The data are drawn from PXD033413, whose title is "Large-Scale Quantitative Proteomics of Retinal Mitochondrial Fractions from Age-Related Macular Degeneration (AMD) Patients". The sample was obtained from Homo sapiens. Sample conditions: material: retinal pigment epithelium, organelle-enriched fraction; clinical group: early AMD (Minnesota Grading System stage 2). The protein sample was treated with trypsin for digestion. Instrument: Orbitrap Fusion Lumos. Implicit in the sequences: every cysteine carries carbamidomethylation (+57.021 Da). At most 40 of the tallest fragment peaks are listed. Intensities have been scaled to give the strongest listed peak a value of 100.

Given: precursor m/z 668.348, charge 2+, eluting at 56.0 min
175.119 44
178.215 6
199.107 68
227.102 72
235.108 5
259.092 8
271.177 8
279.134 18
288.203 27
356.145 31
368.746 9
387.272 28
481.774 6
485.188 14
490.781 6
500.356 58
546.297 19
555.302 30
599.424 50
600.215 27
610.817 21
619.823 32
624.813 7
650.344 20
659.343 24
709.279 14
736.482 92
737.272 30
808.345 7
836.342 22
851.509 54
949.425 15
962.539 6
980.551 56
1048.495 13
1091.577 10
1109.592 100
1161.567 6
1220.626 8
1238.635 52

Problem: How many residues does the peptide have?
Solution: The peptide is 11 residues long.

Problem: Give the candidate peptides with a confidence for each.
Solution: PEEEDHVLVLR
Estimated confidence: very high, 99%
Next best: none close

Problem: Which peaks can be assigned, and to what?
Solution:
y1+	175.119
a2+	199.107
b2+	227.102
internal EE	259.092
y2-NH3+	271.177
y2+	288.203
b3+	356.145
y6++	368.746
y3+	387.272
y8-H2O++	481.774
b4+	485.188
y8++	490.781
y4+	500.356
y9-H2O++	546.297
y9++	555.302
y5+	599.424
b5+	600.215
y10-H2O++	610.817
y10++	619.823
p-H2O++	659.343
a6+	709.279
y6+	736.482
b6+	737.272
a7+	808.345
b7+	836.342
y7+	851.509
b8+	949.425
y8-H2O+	962.539
y8+	980.551
b9+	1048.495
y9-H2O+	1091.577
y9+	1109.592
y10-H2O+	1220.626
y10+	1238.635